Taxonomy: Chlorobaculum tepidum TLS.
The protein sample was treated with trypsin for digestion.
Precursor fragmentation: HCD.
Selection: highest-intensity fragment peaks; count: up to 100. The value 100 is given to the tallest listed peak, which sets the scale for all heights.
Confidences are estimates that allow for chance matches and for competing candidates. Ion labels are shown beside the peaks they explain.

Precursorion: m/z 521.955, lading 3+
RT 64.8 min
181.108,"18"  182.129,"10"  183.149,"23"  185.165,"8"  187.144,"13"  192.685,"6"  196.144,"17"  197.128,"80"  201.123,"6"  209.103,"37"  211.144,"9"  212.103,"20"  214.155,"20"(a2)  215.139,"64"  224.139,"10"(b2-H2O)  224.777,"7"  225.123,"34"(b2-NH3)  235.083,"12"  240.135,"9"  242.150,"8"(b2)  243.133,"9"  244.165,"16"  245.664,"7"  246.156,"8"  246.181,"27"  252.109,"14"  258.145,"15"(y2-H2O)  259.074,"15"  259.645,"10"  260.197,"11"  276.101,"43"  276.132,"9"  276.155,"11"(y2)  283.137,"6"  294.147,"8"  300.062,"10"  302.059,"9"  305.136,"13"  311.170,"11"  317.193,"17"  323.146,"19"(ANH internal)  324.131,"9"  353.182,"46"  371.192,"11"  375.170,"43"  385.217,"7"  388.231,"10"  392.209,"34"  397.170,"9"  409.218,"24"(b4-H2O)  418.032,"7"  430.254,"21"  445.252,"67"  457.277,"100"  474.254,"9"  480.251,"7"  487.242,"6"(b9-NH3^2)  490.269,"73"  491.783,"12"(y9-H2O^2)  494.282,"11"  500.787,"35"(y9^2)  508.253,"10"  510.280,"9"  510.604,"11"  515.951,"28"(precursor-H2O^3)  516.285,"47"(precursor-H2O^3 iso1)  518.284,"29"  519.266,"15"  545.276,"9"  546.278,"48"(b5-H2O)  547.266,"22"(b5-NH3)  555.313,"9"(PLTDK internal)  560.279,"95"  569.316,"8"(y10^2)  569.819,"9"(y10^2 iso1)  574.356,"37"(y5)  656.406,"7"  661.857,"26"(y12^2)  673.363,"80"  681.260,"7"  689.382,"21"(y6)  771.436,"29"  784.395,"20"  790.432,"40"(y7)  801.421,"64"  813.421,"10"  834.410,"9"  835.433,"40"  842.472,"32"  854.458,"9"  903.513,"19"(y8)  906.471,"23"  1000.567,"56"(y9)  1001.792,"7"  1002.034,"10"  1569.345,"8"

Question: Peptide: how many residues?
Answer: It contains 14 residues.

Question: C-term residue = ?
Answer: K (lysine).

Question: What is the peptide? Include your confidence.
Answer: QLANHPLTDKGLEK
Probability correct: 99%
Apparently also in the isolation window: HADAIM(ox)LTR/2 at m/z 522.27, with 209.103 (b2); 324.131 (b3); 508.253 (b5); 835.433 (y7); 906.471 (y8)